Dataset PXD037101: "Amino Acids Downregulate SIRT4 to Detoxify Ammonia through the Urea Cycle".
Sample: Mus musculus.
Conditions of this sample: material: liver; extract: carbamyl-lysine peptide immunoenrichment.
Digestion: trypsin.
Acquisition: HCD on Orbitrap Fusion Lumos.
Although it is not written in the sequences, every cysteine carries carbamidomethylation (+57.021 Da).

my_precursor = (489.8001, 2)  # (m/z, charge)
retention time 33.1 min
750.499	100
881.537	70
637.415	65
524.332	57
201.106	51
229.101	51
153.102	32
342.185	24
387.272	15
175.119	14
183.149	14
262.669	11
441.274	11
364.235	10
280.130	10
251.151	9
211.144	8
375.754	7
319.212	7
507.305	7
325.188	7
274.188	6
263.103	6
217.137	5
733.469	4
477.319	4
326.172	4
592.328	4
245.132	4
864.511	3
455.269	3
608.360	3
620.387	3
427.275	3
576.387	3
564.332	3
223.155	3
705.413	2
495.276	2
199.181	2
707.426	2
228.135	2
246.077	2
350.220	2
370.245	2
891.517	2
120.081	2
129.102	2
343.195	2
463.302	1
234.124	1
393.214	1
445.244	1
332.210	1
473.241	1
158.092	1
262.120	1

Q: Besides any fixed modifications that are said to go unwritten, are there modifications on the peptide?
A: Negative.

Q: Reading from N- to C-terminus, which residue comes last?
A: Arginine (R)

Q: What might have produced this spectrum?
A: PMLLHLVR
Estimated probability: 99%

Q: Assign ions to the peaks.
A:
175.119: y1
274.188: y2
387.272: y3
524.332: y4
262.669: y4²⁺
637.415: y5
319.212: y5²⁺
750.499: y6
375.754: y6²⁺
881.537: y7
441.274: y7²⁺
229.101: b2
342.185: b3
455.269: b4
592.328: b5
705.413: b6
158.092: y1-NH3
370.245: y3-NH3
507.305: y4-NH3
620.387: y5-NH3
733.469: y6-NH3
864.511: y7-NH3
201.106: a2
427.275: a4
564.332: a5
217.137: int(ML-CO)
223.155: int(LH-CO)
245.132: int(ML)
251.151: int(LH)
350.220: int(HLV)
364.235: int(LLH)
463.302: int(LHLV)
477.319: int(LLHL)
495.276: int(MLLH)

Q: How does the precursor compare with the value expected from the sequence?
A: Taking 489.7995 as the calculated m/z, the error equals +1.2 ppm.

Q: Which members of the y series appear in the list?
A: y1, y2, y3, y4, y5, y6 and y7.

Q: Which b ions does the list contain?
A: b2, b3, b4, b5 and b6.